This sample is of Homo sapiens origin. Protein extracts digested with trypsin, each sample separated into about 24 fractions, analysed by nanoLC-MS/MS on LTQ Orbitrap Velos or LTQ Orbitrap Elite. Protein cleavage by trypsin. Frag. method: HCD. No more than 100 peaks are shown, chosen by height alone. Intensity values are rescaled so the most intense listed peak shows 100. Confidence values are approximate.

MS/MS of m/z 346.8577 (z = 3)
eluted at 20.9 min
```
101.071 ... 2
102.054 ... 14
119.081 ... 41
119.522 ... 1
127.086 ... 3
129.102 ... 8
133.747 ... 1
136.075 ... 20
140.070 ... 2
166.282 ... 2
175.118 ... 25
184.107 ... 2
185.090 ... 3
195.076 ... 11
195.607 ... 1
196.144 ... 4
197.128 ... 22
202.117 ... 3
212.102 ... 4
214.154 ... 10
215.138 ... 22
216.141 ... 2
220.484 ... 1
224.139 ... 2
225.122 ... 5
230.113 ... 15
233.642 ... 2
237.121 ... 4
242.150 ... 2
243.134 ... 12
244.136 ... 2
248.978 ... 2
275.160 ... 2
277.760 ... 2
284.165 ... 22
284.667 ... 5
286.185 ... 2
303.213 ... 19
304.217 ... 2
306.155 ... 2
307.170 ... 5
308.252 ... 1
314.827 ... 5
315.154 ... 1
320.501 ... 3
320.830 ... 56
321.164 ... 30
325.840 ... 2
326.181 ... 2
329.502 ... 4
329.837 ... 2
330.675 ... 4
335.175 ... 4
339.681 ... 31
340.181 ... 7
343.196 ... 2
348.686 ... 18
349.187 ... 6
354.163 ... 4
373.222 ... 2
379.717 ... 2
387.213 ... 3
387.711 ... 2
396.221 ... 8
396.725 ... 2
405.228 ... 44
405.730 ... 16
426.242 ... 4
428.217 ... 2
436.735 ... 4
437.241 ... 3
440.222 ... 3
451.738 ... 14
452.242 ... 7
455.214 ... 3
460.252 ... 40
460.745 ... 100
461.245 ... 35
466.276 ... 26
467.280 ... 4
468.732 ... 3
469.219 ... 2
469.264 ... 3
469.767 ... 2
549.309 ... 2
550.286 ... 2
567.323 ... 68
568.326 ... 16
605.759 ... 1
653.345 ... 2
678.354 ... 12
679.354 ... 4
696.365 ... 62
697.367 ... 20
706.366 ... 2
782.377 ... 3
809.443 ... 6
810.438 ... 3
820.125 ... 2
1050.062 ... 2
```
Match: TQLETYKR (prob. 99%)
Modifications: none
Precursor error: +0.7 ppm
Matched intensity: 70%
Protein's organism: Homo sapiens
Precursor neutral mass: 1037.551 Da
Order taken from the database: T1-Q2
Identified fragments: 101.071 [immonium Q] | 102.054 [immonium E] | 136.075 [immonium Y] | 175.118 [y1] | 202.117 [a2] | 212.102 [b2-H2O] | 214.154 [internal QL-CO] | 215.138 [internal LE-CO] | 216.141 [internal LE-CO iso1] | 225.122 [internal LE-H2O] | 230.113 [b2] | 233.642 [y3^2] | 242.150 [internal QL] | 243.134 [internal LE] | 244.136 [internal LE iso1] | 275.160 [y4-H2O^2] | 284.165 [y4^2] | 284.667 [y4^2 iso1] | 286.185 [y2-NH3] | 303.213 [y2] | 304.217 [y2 iso1] | 339.681 [y5-H2O^2] | 340.181 [y5-H2O^2 iso1] | 343.196 [b3] | 348.686 [y5^2] | 349.187 [y5^2 iso1] | 396.221 [y6-H2O^2] | 396.725 [y6-H2O^2 iso1] | 405.228 [y6^2] | 405.730 [y6^2 iso1] | 455.214 [b4-NH3] | 460.252 [y7-H2O^2] | 460.745 [y7-NH3^2] | 461.245 [y7-NH3^2 iso1] | 466.276 [y3] | 467.280 [y3 iso1] | 549.309 [y4-H2O] | 567.323 [y4] | 568.326 [y4 iso1] | 678.354 [y5-H2O] | 679.354 [y5-H2O iso1] | 696.365 [y5] | 697.367 [y5 iso1] | 809.443 [y6]